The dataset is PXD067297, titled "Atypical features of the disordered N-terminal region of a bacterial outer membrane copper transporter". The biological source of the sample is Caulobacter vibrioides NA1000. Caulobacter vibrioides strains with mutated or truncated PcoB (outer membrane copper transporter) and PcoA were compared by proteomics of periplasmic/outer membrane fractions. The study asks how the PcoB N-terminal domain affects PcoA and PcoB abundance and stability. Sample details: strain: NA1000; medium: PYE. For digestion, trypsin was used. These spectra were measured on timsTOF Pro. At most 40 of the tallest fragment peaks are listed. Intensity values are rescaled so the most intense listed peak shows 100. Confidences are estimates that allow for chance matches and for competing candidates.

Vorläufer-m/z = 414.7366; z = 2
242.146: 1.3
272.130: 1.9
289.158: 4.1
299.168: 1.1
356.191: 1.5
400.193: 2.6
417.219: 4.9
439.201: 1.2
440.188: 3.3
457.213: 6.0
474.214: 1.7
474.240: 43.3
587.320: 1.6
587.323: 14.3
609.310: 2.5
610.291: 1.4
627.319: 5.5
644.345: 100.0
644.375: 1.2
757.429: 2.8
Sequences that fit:
* ALGLGQGGR, probability 99%
Mods: none
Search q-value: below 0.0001
Protein: ROS/MUCR transcriptional regulator MucR1 (mucR1, A0A0H3C569)
Residues: 124-132
Protein's organism: Caulobacter vibrioides
Measured neutral mass: 827.459 Da
Order not shown by the fragments: G7-R9
Assigned peaks: 242.146: b3+, 289.158: y3+, 299.168: LGQ internal, 356.191: GLGQ internal, 400.193: y4-NH3+, 417.219: y4+, 457.213: y5-NH3+, 474.240: y5+, 587.323: y6+, 627.319: y7-NH3+, 644.345: y7+, 757.429: y8+